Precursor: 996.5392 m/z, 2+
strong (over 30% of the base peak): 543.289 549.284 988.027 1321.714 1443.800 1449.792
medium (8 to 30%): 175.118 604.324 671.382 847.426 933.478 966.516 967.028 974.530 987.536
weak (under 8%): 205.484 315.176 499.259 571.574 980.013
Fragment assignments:
175.118 → y1 +R
549.284 → y4 +C[Carbamidomethyl]TL
933.478 → y8
1321.714 → y11 +PYK
1449.792 → y12 +K
315.176 → b3 +TGR
543.289 → b5 +LD
671.382 → b6 +K
1443.800 → b13
987.536 → parent-H2O²⁺
988.027 → parent-NH3²⁺
Possible peptides:
- TGRLDKPYKGVIDC[Carbamidomethyl]TLR, highly likely, 90%
PTMs: carbamidomethylation on C14
Monoisotopic mass: 1991.0622 Da
Precursor error: +0.8 ppm
Explained intensity: 82%
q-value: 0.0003
Taxon: Dreissena polymorpha

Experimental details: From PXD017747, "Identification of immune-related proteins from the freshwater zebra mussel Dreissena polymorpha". Sampled organism(s): Dreissena polymorpha. Proteolytic enzyme: trypsin. Instrument of acquisition: Q Exactive HF.